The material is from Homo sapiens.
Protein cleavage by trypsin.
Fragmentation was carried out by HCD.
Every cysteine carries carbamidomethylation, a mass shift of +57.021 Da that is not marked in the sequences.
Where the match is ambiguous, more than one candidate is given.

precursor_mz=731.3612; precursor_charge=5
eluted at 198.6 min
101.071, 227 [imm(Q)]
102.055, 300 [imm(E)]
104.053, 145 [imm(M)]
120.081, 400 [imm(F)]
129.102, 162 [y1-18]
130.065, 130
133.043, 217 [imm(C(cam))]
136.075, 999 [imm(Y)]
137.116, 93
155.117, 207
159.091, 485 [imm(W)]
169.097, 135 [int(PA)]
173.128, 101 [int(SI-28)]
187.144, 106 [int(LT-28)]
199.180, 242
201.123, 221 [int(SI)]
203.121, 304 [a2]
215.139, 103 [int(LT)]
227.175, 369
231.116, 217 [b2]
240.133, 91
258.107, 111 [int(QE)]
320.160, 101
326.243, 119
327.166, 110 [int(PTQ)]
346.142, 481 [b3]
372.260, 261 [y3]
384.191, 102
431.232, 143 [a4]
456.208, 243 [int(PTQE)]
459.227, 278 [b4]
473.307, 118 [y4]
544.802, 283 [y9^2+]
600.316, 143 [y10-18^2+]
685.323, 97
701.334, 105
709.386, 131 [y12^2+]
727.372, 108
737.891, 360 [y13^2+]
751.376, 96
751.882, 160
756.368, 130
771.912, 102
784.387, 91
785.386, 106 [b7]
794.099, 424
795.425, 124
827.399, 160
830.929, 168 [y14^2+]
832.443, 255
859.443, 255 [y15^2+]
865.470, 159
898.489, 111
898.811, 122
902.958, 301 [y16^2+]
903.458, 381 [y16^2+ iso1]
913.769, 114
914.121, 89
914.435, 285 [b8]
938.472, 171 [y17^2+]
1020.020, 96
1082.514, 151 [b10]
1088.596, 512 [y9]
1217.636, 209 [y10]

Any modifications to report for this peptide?
No, there is none to report.

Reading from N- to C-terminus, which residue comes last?
K, that is, lysine.

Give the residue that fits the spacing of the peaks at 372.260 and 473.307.
Peak-to-peak difference 101.047; matches threonine (T), residue mass 101.048.

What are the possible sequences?
VMDLPTQEPALGTTCYASGWGSIEPEEFLTPKK (very strong, 99%)

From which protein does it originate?
Prostate-specific antigen (KLK3, P07288), residues 138 to 170.

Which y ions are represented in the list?
y3, y4, y9, y10, y12, y13, y14, y15, y16 and y17.